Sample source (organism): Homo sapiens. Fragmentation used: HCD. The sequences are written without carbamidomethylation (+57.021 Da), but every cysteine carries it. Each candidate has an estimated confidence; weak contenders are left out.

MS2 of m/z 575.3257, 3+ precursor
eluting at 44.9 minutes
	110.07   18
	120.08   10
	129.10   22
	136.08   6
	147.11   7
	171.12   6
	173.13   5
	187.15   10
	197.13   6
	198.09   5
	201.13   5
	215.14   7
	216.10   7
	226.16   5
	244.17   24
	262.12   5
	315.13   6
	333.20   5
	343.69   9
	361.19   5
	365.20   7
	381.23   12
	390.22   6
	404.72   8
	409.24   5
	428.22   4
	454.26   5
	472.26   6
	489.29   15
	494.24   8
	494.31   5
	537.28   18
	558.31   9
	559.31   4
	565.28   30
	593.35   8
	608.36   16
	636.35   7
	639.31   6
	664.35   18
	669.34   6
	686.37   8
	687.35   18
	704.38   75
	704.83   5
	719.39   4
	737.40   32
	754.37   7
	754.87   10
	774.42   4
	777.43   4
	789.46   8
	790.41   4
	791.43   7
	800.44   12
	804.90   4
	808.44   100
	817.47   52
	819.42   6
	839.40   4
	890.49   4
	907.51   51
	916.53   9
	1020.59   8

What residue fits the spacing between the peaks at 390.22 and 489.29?
Spacing 99.07 -> valine (V), residue mass 99.07.

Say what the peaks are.
147.11	y1
244.17	y2
381.23	y3
494.31	y4
608.36	y5
737.40	y6
808.44	y7
404.72	y7²⁺
907.51	y8
454.26	y8²⁺
1020.59	y9
390.22	b3
489.29	b4
704.38	b6
817.47	b7
409.24	b7²⁺
916.53	b8
129.10	y1-H2O
226.16	y2-H2O
719.39	y6-H2O
890.49	y8-NH3
472.26	b4-NH3
558.31	b5-H2O
686.37	b6-H2O
687.35	b6-NH3
343.69	b6-H2O²⁺
800.44	b7-NH3
171.12	VA internal
198.09	SQ-H2O internal
216.10	SQ internal
262.12	NF internal
315.13	AEN internal
361.19	NFV internal
365.20	NLH internal
428.22	AENL internal
494.24	ENLH internal
110.07	imm(H)
120.08	imm(F)

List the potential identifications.
KNFVSQIVAENLHPK
Reliability: high

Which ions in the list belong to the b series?
b3, b4, b6, b7 and b8.

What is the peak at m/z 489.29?
m/z: 489.29 | Ion: b4 | Description: the first 4 residues (KNFV), charge 1+